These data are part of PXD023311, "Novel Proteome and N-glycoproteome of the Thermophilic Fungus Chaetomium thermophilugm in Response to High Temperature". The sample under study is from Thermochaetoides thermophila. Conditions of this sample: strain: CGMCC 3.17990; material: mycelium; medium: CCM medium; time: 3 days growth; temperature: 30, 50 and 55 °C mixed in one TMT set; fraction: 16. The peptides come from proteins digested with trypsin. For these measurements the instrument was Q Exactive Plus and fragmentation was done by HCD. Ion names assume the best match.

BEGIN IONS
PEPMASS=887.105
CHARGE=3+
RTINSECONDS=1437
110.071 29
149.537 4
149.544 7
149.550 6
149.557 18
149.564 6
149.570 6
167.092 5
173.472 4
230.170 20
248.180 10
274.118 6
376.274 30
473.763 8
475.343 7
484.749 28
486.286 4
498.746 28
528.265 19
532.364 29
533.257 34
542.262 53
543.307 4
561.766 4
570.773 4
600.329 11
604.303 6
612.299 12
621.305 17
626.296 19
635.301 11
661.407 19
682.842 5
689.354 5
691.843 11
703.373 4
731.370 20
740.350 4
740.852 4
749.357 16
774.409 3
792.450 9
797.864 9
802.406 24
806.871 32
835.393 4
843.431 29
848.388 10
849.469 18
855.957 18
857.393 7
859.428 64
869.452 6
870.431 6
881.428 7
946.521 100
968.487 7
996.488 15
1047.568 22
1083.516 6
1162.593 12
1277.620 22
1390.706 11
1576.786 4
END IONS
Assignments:
* 376.274 = y1 +K(tmt)
* 475.343 = y2 +V
* 532.364 = y3 +G
* 661.407 = y4 +E
* 792.450 = y5 +M
* 849.469 = y6 +G
* 946.521 = y7 +P
* 473.763 = y7^2
* 1047.568 = y8 +T
* 1162.593 = y9 +D
* 1277.620 = y10 +D
* 1390.706 = y11 +L
* 1576.786 = y12 +W
* 486.286 = b3 +(tmt)-ANA
* 543.307 = b4 +G
* 600.329 = b5 +G
* 731.370 = b6 +M
* 802.406 = b7 +A
* 859.428 = b8 +G
* 996.488 = b9 +H
* 498.746 = b9^2
* 1083.516 = b10 +S
* 542.262 = b10^2
* 635.301 = b11^2 +W
* 691.843 = b12^2 +L
* 749.357 = b13^2 +D
* 806.871 = b14^2 +D
* 857.393 = b15^2 +T
* 533.257 = b10-18^2
* 626.296 = b11-18^2
* 682.842 = b12-18^2
* 740.350 = b13-18^2
* 797.864 = b14-18^2
* 848.388 = b15-18^2
* 703.373 = a6
* 774.409 = a7
* 968.487 = a9
* 881.428 = parent-17^3
* 274.118 = internal SW
* 110.071 = H immonium
* 230.170 = whole tag
* 740.852 = b13-18^2 M+1
Possible sequences: {"(tmt)-ANAGGMAGHSWLDDTPGMEGVK(tmt)": 0.99}
Modified residues: a TMT 6/10/11-plex tag on the N-terminus and a TMT 6/10/11-plex tag on K22
From protein: non-specific serine/threonine protein kinase (CTHT_0004130, G0RZT6)
Neutral mass: 2658.293 Da
Stretches of unproven order: A1-A3